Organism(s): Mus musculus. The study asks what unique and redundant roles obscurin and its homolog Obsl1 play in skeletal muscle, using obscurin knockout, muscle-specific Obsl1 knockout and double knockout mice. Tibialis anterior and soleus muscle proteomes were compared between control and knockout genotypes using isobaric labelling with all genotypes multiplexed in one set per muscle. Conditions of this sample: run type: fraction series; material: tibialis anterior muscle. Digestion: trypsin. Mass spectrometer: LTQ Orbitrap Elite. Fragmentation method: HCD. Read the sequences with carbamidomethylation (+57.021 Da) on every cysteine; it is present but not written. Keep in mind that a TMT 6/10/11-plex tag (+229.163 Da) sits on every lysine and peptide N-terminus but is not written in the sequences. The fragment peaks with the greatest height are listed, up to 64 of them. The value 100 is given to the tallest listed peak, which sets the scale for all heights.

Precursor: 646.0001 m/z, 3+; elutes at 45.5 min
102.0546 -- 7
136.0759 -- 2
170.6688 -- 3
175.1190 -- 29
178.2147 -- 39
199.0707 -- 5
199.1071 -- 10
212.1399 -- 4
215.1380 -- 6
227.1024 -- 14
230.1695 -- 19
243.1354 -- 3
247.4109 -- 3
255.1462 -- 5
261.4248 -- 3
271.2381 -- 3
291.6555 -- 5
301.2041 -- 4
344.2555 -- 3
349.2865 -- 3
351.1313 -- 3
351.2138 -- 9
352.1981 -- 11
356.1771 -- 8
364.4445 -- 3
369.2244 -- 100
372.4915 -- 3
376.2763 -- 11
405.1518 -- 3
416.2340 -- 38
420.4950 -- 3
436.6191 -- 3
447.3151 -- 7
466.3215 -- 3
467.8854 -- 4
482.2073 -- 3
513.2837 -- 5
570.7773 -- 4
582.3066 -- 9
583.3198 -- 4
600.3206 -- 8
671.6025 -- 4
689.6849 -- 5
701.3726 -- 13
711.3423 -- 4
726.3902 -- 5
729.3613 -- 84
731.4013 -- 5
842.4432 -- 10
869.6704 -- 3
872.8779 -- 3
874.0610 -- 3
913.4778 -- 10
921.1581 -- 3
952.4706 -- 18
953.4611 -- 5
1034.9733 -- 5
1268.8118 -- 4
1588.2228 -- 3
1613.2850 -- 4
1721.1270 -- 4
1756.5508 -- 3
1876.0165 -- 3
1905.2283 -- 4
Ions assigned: 175.1190 y1+ +R, 369.2244 y3+ +PP, 952.4706 y8+, 301.2041 b1+ +A, 416.2340 b2+ +D, 513.2837 b3+ +P, 600.3206 b4+ +S, 729.3613 b5+ +E, 842.4432 b6+ +L, 913.4778 b7+ +A, 255.1462 y2-NH3+, 351.2138 y3-H2O+, 352.1981 y3-NH3+, 582.3066 b4-H2O+, 711.3423 b5-H2O+, 199.1071 internal PE-CO, 215.1380 internal EL-CO, 227.1024 internal PE, 243.1354 internal EL, 102.0546 imm(E), 230.1695 intact tag
Top candidate: ADPSELAAPELEDPPR
Match confidence: 0.99
Mods: only the fixed ones; Elemental formula: C81[13C]4H135N20[15N]O30; Monoisotopic mass: 1934.9788 Da; Precursor mass error: -0.2 ppm; Share of listed intensity explained: 65%; Cleavages seen: 10 of 15; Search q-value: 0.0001; Measured neutral mass: 1934.978 Da; Order not shown by the fragments: P9-D13